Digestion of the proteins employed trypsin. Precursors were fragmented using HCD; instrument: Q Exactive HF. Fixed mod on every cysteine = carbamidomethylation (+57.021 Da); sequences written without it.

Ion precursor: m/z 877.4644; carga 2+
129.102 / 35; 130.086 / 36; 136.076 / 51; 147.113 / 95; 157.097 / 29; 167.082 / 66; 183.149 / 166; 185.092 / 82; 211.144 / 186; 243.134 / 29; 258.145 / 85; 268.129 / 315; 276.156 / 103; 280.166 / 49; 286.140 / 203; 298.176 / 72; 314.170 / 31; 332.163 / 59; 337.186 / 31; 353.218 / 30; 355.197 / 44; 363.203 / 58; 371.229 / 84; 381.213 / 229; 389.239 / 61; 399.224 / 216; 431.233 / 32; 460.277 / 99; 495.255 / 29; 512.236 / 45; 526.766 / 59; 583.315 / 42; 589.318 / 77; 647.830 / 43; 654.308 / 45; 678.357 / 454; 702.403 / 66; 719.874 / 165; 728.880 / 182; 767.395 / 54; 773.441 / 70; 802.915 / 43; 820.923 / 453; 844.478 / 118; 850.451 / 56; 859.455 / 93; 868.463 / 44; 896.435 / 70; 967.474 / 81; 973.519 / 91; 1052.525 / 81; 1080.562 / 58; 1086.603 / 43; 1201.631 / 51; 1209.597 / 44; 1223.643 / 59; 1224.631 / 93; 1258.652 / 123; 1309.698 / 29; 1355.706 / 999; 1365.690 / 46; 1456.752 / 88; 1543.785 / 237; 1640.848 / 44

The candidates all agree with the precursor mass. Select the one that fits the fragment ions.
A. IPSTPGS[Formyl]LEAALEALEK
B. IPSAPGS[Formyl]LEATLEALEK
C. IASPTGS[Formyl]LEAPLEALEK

A, namely IPSTPGS[Formyl]LEAALEALEK. Matching b and y ions: 24 for A, 15 for B and 10 for C.

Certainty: probable
Interpreted peaks:
y1 147.113
y2 276.156
y3 389.239
y4 460.277
y5 589.318
y6 702.403
y7 773.441
y8 844.478
y9 973.519
y10 1086.603
y11 1201.631
y12 1258.652
y13 1355.706
y13++ 678.357
y14 1456.752
y14++ 728.880
y15 1543.785
y16 1640.848
y16++ 820.923
b2 211.144
b3 298.176
b4 399.224
b11 1052.525
b14 1365.690
y1-H2O 129.102
y1-NH3 130.086
y2-H2O 258.145
y3-H2O 371.229
y14-H2O++ 719.874
b3-H2O 280.166
b4-H2O 381.213
a2 183.149
parent-H2O++ 868.463
int PS-CO 157.097
int PS-H2O 167.082
int PS 185.092
int LE 243.134
int PST-H2O 268.129
int PST 286.140
int LEA 314.170
int PGS[Formyl]LE 512.236